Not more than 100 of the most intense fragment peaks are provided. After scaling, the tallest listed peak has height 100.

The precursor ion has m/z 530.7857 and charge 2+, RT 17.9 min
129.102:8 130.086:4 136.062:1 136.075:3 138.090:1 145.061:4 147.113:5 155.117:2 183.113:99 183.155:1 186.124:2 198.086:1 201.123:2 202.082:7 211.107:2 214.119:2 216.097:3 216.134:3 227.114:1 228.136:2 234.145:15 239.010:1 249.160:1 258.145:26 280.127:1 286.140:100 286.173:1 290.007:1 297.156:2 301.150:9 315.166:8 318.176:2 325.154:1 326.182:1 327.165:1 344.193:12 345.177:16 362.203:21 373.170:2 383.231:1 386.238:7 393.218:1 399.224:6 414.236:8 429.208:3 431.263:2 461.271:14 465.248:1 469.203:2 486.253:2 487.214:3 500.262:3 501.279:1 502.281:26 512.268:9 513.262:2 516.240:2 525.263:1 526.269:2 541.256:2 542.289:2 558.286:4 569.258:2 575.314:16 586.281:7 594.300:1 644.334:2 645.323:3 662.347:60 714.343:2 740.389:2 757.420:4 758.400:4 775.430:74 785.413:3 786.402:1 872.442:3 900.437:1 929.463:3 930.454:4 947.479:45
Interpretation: LD[+57.0215]LSNVQSK - 0.90
Molecular formula: C44H77N13O17; Calculated mass: 1059.5560 Da; Precursor error: +0.8 ppm; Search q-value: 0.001; Protein's organism: Homo sapiens; Precursor neutral mass: 1059.557 Da
Assignments:
147.113  y1
234.145  y2
362.203  y3
461.271  y4
575.314  y5
662.347  y6
775.430  y7
947.479  y8
286.140  b2
399.224  b3
486.253  b4
129.102  y1-H2O
130.086  y1-NH3
216.134  y2-H2O
344.193  y3-H2O
345.177  y3-NH3
558.286  y5-NH3
644.334  y6-H2O
645.323  y6-NH3
757.420  y7-H2O
758.400  y7-NH3
929.463  y8-H2O
930.454  y8-NH3
258.145  a2
183.113  internal LS-H2O
186.124  internal NV-CO
198.086  internal QS-H2O
201.123  internal LS
202.082  internal SN
214.119  internal NV
216.097  internal QS
228.136  internal VQ
297.156  internal LSN-H2O
301.150  internal SNV
315.166  internal LSN
373.170  internal D[+57.0215]LS
414.236  internal LSNV
429.208  internal SNVQ
487.214  internal D[+57.0215]LSN

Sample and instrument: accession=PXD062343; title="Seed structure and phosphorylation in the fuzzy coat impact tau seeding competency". The analysed material came from Homo sapiens. Enzyme used for proteolysis: trypsin. The fragmentation method was HCD, and the measurements were made on Orbitrap Exploris 480.